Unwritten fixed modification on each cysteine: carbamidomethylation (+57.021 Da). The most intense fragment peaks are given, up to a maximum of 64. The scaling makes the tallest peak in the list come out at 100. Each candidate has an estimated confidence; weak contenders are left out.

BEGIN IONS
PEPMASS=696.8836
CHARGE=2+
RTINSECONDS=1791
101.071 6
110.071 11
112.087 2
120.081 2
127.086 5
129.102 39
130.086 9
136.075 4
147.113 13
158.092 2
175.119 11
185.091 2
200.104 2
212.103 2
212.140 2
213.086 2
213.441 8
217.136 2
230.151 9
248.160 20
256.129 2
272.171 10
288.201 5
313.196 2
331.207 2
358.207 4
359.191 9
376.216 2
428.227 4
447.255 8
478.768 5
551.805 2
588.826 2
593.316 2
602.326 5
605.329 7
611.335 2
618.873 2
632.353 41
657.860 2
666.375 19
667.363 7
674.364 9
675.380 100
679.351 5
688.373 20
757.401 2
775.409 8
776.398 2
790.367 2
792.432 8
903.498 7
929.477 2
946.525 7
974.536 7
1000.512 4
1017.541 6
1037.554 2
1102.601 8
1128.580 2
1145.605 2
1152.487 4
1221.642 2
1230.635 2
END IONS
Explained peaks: 147.113: y1, 248.160: y2, 376.216: y3, 447.255: y4, 313.196: b3, 428.227: b4, 674.364: b6, 775.409: b7, 946.525: b8, 1017.541: b9, 1145.605: b10, 130.086: y1-NH3, 230.151: y2-H2O, 358.207: y3-H2O, 359.191: y3-NH3, 757.401: b7-H2O, 929.477: b8-NH3, 1000.512: b9-NH3, 1128.580: b10-NH3, 129.102: a2, 688.373: p-NH3^2, 101.071: Imm-Q, 112.087: Imm-R-NH3, 120.081: Imm-F
Peptide: VGRDFVTK(+43.01)AQTK, probable
Modified residues: carbamylation on K8
Theoretical neutral mass: 1391.7521 Da
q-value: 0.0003
Source protein: Myosin motor domain-containing protein (DPMN_026642, A0A9D4RDQ0)
Species: Dreissena polymorpha
Precursor neutral mass: 1391.753 Da
Order not fixed by the main ion series: V1-R3, F5-V6

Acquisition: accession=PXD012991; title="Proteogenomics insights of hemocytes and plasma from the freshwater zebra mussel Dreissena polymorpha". Sample: Dreissena polymorpha. Enzymatic digestion was performed using trypsin. Spectrometer: Q Exactive.